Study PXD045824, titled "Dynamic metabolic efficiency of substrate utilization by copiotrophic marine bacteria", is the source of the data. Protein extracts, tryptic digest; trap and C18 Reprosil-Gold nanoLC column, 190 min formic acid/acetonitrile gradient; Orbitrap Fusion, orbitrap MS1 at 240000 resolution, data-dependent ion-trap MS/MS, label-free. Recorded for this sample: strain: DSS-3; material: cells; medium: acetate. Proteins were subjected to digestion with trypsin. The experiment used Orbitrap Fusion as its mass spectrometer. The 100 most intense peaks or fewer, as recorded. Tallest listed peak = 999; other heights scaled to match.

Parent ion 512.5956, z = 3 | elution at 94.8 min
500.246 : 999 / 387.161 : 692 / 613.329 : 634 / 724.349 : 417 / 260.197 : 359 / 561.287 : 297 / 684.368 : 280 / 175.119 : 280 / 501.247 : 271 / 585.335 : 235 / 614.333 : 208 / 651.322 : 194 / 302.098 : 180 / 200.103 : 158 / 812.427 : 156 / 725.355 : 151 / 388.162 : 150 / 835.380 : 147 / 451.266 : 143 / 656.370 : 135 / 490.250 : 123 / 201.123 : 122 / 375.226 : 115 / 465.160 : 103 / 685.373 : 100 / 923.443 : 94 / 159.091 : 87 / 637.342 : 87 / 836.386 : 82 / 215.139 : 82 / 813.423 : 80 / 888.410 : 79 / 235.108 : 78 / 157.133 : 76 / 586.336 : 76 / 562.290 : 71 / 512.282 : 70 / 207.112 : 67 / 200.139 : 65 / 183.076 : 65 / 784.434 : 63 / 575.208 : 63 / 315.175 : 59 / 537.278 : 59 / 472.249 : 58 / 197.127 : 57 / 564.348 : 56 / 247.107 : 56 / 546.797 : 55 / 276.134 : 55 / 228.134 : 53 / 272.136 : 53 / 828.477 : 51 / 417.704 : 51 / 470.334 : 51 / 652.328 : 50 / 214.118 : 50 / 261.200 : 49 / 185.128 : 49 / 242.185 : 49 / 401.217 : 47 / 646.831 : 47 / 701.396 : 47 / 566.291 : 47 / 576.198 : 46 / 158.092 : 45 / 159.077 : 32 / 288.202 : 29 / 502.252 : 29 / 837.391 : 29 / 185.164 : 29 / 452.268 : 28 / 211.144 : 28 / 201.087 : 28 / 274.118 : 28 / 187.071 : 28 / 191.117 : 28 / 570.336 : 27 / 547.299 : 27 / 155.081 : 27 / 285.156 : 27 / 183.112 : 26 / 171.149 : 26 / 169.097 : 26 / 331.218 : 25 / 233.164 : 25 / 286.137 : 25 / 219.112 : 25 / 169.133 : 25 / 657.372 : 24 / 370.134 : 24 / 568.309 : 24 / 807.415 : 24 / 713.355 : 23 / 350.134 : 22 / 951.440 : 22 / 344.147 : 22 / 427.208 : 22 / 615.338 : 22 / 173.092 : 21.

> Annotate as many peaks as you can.
260.197 y2, 375.226 y3, 490.250 y4, 561.287 y5, 724.349 y6, 923.443 y8, 272.136 b2, 387.161 b3, 500.246 b4, 613.329 b5, 684.368 b6, 812.427 b7, 242.185 y2-H2O, 835.380 y7-NH3, 417.704 y7-H2O^2, 370.134 b3-NH3, 472.249 a4, 585.335 a5, 656.370 a6, 784.434 a7, 157.133 internal IA-CO, 159.077 internal AD-CO, 185.128 internal IA, 187.071 internal AD, 200.103 internal AQ, 207.112 internal YA-CO, 235.108 internal YA, 302.098 internal ADD, 344.147 internal DDL, 350.134 internal YAD, 465.160 internal YADD, 261.200 y2 iso1, 388.162 b3 iso1, 501.247 b4 iso1, 502.252 b4 iso2, 562.290 y5 iso1, 586.336 a5 iso1, 614.333 b5 iso1, 615.338 b5 iso2, 657.372 a6 iso1, 685.373 b6 iso1, 725.355 y6 iso1, 813.423 b7 iso1, 836.386 y7-NH3 iso1, 837.391 y7-NH3 iso2

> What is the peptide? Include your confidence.
RDDLIAQYADDLK
ID confidence: confident, 99%
Other candidates: none